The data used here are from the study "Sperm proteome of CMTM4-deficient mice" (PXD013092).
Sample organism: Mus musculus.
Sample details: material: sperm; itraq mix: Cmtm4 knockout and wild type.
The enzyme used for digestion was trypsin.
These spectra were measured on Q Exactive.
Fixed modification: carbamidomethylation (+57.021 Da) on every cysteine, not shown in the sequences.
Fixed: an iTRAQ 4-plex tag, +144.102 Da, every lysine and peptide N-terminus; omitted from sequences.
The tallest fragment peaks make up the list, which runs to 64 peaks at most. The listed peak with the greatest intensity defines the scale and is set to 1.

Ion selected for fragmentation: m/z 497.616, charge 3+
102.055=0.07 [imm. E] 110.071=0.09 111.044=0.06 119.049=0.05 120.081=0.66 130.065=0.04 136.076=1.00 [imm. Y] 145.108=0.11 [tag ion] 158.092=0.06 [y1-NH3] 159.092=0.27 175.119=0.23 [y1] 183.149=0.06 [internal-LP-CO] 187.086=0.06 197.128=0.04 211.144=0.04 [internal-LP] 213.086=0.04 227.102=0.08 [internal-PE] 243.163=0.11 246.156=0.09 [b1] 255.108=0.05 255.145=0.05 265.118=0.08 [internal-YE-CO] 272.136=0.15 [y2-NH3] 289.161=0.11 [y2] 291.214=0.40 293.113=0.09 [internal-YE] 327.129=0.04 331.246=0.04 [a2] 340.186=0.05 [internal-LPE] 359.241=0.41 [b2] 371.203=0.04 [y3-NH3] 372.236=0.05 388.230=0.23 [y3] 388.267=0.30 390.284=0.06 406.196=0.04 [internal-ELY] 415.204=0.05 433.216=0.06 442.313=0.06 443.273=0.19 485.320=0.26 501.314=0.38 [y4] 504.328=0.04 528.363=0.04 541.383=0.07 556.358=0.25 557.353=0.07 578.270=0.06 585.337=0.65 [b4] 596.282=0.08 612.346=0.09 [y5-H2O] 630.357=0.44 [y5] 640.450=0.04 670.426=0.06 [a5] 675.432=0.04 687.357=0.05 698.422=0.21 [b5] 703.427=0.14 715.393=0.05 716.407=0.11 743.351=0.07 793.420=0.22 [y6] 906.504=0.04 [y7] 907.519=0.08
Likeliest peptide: TLPELYELVNR
Confidence: 99%
Mods: only the fixed ones | Formula: C65[13C]3H111N16[15N]O20 | Monoisotopic mass: 1489.8262 Da | Intensity explained: 55% | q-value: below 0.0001 | Measured neutral mass: 1489.826 Da | Residues whose order the peaks leave open: P3-E4